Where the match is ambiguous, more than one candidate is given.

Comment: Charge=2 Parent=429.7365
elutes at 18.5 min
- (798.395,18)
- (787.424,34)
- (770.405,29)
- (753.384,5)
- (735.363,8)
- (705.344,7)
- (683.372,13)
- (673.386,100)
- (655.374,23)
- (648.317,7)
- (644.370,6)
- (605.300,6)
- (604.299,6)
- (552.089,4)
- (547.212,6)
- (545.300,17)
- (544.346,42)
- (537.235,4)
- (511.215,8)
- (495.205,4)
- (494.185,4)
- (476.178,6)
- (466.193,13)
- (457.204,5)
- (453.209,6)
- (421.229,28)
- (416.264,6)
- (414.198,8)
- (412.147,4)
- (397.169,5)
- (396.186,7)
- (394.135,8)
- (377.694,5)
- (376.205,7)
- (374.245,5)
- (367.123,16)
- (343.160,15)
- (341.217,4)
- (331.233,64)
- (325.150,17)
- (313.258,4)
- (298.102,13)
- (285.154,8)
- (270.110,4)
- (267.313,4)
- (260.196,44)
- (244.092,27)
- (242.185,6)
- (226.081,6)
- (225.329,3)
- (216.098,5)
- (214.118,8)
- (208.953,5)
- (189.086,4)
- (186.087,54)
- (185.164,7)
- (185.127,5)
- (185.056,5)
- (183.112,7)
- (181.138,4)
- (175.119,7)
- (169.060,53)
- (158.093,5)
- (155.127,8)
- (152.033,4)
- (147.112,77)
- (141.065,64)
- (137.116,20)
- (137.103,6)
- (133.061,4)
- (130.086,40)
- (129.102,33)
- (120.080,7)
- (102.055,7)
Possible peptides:
  ANENVALK: 99%
Modifications: none; Precursor error: -2.6 ppm; Backbone bonds with an ion: 6 of 7; Protein: Kinesin-like protein KIF14 (KIF14, Q15058); Location: 206-213; Protein's organism: Homo sapiens; Order not fixed by the main ion series: N4-V5
Peak annotations: E immonium at 102.055; y1-H2O+ at 129.102; y1-NH3+ at 130.086; y1+ at 147.112; a2+ at 158.093; b2-NH3+ at 169.060; internal AL at 185.127; b2+ at 186.087; internal NV at 214.118; internal NE-CO at 216.098; internal NE-H2O at 226.081; y2-H2O+ at 242.185; internal NE at 244.092; y2+ at 260.196; internal NVA at 285.154; b3-NH3+ at 298.102; internal ENV-H2O at 325.150; y3+ at 331.233; internal ENV at 343.160; b4-NH3+ at 412.147; internal ENVA at 414.198; internal NENV at 457.204; b5-NH3+ at 511.215; y5+ at 544.346; y6-H2O+ at 655.374; y6+ at 673.386; y7-NH3+ at 770.405; y7+ at 787.424

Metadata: Taxonomy: Homo sapiens. For digestion, trypsin was used. Ions fragmented via HCD.